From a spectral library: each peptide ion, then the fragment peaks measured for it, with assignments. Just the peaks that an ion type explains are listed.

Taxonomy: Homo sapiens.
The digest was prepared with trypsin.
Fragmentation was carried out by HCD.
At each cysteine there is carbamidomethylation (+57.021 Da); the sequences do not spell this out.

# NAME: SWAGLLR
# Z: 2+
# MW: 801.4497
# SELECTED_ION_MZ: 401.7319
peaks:
	159.091, int 4 imm(W)
	175.119, int 7 y1
	242.149, int 4 int AGL
	246.123, int 40 a2
	256.107, int 1 b2-H2O
	271.175, int 4 y2-NH3
	274.118, int 23 b2
	288.202, int 2 y2
	349.702, int 4 y6-NH3²⁺
	458.308, int 23 y4
	512.317, int 3 y5-NH3
	529.345, int 100 y5
	715.421, int 2 y6
Match confidence: near certain

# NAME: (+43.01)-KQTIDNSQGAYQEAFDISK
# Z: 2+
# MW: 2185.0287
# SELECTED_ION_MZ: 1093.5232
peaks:
	172.108, int 25 b1
	234.145, int 81 y2
	283.139, int 98 b2-NH3
	300.167, int 50 b2
	347.228, int 44 y3
	383.202, int 21 b3-H2O
	384.186, int 69 b3-NH3
	401.213, int 38 b3
	462.255, int 77 y4
	496.287, int 10 b4-H2O
	609.323, int 52 y5
	680.362, int 73 y6
	809.408, int 52 y7
	813.378, int 9 b7-NH3
	920.430, int 10 y8-NH3
	937.459, int 33 y8
	999.462, int 9 y18-NH3²⁺
	1069.501, int 9 b10-NH3
	1085.012, int 9 p-NH3²⁺
	1100.526, int 60 y9
	1101.531, int 66 y9+i
	1171.558, int 28 y10
	1228.581, int 100 y11
	1232.548, int 19 b11-NH3
	1339.617, int 24 y12-NH3
	1356.646, int 31 y12
	1443.666, int 59 y13
	1557.731, int 47 y14
	1672.742, int 79 y15
	1785.841, int 20 y16
	1886.876, int 35 y17
Match confidence: near certain

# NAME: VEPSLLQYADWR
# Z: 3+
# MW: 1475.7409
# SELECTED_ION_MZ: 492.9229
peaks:
	136.076, int 25 imm(Y)
	157.098, int 4 int PS-CO
	158.092, int 2 y1-NH3
	159.092, int 3 imm(W)
	167.082, int 9 int PS-H2O
	175.119, int 8 y1
	185.093, int 10 int PS
	201.124, int 27 a2
	207.114, int 3 int YA-CO
	229.119, int 17 b2
	235.108, int 1 int YA
	242.151, int 4 int LQ
	298.177, int 18 a3
	344.172, int 5 y2-NH3
	350.136, int 2 int YAD
	361.199, int 100 y2
	395.194, int 3 b4-H2O
	410.691, int 4 y6-H2O²⁺
	411.186, int 2 y6-NH3²⁺
	411.262, int 8 int PSLL
	413.203, int 2 b4
	427.219, int 2 int EPSL
	459.198, int 2 y3-NH3
	476.227, int 14 y3
	498.294, int 3 a5
	508.279, int 9 b5-H2O
	526.289, int 15 b5
	539.321, int 7 int PSLLQ
	547.264, int 22 y4
	621.360, int 2 b6-H2O
	624.825, int 2 y10²⁺
	639.374, int 6 b6
	702.387, int 1 int PSLLQY
	710.327, int 39 y5
	767.431, int 3 b7
	820.378, int 3 y6-H2O
	821.361, int 13 y6-NH3
	838.386, int 16 y6
	951.471, int 8 y7
	1064.558, int 4 y8
	1151.588, int 5 y9
Match confidence: near certain

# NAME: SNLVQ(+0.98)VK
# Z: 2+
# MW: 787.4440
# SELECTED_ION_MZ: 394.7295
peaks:
	129.103, int 46 y1-H2O
	130.087, int 39 y1-NH3
	147.113, int 62 y1
	174.087, int 8 a2
	184.072, int 4 b2-H2O
	185.056, int 28 b2-NH3
	185.165, int 18 int LV-CO
	200.140, int 8 int NL-CO
	201.124, int 8 int VQ(+0.98)-CO
	202.083, int 100 b2
	213.160, int 19 int LV
	228.135, int 4 int NL
	228.171, int 11 y2-H2O
	229.119, int 22 int VQ(+0.98)
	229.155, int 4 y2-NH3
	246.182, int 82 y2
	297.156, int 4 b3-H2O
	298.141, int 9 b3-NH3
	315.168, int 12 b3
	328.187, int 5 int VQ(+0.98)V
	342.202, int 22 int LVQ(+0.98)
	357.214, int 89 y3-H2O
	375.224, int 24 y3
	397.209, int 5 b4-NH3
	474.294, int 47 y4
	587.382, int 42 y5
	684.396, int 10 y6-NH3
	701.421, int 6 y6
Match confidence: near certain

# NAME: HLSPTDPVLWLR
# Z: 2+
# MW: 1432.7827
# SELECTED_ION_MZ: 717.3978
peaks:
	110.071, int 31 imm(H)
	173.129, int 1 int LS-CO
	175.118, int 6 y1
	201.124, int 2 int LS
	223.155, int 59 a2
	251.150, int 100 b2
	288.202, int 1 y2
	314.135, int 3 int PTD
	320.171, int 9 b3-H2O
	338.182, int 21 b3
	401.167, int 2 int SPTD
	457.255, int 1 y3-NH3
	474.282, int 1 y3
	496.293, int 1 int PVLW
	548.811, int 7 y9²⁺
	587.369, int 2 y4
	592.326, int 2 y10²⁺
	633.302, int 4 b6-H2O
	651.311, int 14 b6
	708.393, int 14 p-H2O²⁺
	783.486, int 80 y6
	898.516, int 4 y7
	999.558, int 3 y8
	1096.613, int 49 y9
	1165.627, int 8 y10-H2O
	1183.646, int 100 y10
	1296.728, int 14 y11
Match confidence: near certain